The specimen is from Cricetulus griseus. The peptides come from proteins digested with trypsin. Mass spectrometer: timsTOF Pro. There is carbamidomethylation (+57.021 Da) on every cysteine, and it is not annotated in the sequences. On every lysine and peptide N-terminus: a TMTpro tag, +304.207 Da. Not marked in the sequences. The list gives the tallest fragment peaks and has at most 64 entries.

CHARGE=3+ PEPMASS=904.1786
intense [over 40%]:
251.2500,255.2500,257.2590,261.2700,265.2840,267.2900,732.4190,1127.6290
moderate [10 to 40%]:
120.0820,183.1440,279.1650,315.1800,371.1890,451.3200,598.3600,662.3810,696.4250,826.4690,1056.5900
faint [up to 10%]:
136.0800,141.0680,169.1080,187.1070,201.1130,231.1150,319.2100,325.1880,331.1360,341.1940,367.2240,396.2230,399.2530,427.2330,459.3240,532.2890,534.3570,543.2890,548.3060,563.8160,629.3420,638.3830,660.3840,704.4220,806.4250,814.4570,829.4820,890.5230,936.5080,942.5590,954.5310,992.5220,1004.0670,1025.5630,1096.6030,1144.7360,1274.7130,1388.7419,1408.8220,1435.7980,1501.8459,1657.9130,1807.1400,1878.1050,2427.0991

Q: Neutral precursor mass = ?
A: The value is 2709.514 Da, the product of (m/z − 1.00728) and 3.

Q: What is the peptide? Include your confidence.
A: AGDLAPINAFIGGLAAQEVM[Oxidation]K
Estimated confidence: 0.99

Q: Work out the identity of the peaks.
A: 120.0820 is imm. F, 325.1880 is int PIN, 396.2230 is int APIN, 451.3200 is y_1, 534.3570 is y_2-CH4SO, 548.3060 is b_3, 598.3600 is y_2, 732.4190 is b_5, 826.4690 is y_4, 829.4820 is b_6, 936.5080 is y_5-H2O, 942.5590 is b_7, 954.5310 is y_5, 1025.5630 is y_6, 1056.5900 is b_8, 1096.6030 is y_7, 1127.6290 is b_9, 1274.7130 is b_10, 1501.8459 is b_13